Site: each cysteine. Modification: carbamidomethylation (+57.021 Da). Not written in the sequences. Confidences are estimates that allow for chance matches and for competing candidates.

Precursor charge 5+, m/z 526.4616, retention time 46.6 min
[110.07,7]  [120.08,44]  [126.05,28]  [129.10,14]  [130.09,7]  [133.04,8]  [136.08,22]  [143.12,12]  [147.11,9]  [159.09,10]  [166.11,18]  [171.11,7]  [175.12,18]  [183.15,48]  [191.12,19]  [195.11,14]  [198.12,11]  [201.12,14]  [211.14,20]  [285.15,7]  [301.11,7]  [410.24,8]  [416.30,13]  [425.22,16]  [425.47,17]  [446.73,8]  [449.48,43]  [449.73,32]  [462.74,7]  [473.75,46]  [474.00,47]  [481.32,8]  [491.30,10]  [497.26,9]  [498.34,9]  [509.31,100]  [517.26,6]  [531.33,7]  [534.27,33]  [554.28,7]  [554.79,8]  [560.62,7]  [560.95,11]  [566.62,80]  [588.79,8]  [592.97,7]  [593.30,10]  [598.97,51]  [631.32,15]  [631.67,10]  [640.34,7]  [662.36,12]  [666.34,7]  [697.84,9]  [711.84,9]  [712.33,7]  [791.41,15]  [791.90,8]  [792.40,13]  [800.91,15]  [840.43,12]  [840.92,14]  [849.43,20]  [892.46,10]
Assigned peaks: 147.11 y1 +K; 416.30 y3 +IR; 531.33 y4 +D; 662.36 y5 +M; 791.41 y6 +E; 892.46 y7 +T; 446.73 y7++; 497.26 y8++ +T; 554.28 y9++ +N; 712.33 y12++ +GCV; 554.79 b9++; 711.84 b12++ +PGC; 129.10 y1-H2O; 130.09 y1-NH3; 191.12 a2; 110.07 immonium H; 120.08 immonium F; 133.04 immonium C(cam); 159.09 immonium W
Interpretation: AFWDVHRPVPGCVNTTEMDIRK 99%
Modifications: only the fixed ones
Monoisotopic mass: 2627.2737 Da
Explained intensity: 20%
Bond coverage: 11 of 21
Order not fixed by the main ion series: A1-V9, G11-C12, I20-R21

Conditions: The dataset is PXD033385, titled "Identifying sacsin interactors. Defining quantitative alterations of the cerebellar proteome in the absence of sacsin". The study covers Homo sapiens and Mus musculus. Conditions of this sample: strain: C57BL/6; material: cerebellum; genotype: Sacs knockout; extract: whole tissue lysate (8 M urea); method: Orbitrap Exploris 480. enzyme=trypsin. Acquired with HCD fragmentation.